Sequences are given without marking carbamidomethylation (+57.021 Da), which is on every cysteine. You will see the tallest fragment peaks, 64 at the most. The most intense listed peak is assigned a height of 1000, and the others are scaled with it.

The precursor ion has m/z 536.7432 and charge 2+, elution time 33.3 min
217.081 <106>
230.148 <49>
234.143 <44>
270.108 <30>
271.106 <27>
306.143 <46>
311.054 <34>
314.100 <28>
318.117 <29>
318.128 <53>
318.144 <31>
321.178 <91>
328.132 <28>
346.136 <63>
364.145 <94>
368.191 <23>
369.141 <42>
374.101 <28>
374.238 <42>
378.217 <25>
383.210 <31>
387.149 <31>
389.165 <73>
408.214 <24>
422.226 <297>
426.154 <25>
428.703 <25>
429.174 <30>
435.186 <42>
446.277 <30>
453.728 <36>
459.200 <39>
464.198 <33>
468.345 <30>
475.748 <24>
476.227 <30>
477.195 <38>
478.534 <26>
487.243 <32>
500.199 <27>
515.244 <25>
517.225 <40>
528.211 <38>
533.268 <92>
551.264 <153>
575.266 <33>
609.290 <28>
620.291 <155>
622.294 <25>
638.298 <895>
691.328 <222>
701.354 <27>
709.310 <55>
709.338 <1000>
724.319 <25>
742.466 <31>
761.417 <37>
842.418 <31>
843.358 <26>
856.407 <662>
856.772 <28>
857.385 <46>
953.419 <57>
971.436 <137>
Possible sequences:
* TDFASETSSK 0.99
PTMs: none
Taxon: Schizosaccharomyces pombe
Neutral mass: 1071.472 Da
Residues whose order the peaks leave open: S9-K10
Peaks accounted for: 217.081 b2, 234.143 y2, 306.143 internal FAS, 318.128 internal SET, 321.178 y3, 346.136 b3-H2O, 364.145 b3, 389.165 internal ASET, 422.226 y4, 428.703 y8²⁺, 435.186 b4, 551.264 y5, 620.291 y6-H2O, 638.298 y6, 691.328 y7-H2O, 709.338 y7, 856.407 y8, 953.419 y9-H2O, 971.436 y9

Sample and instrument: The sample was obtained from Schizosaccharomyces pombe 927. Conditions of this sample: material: mitochondria; extract: anti-cMyc immunoprecipitate. The enzyme used for digestion was trypsin. MS used: timsTOF Pro.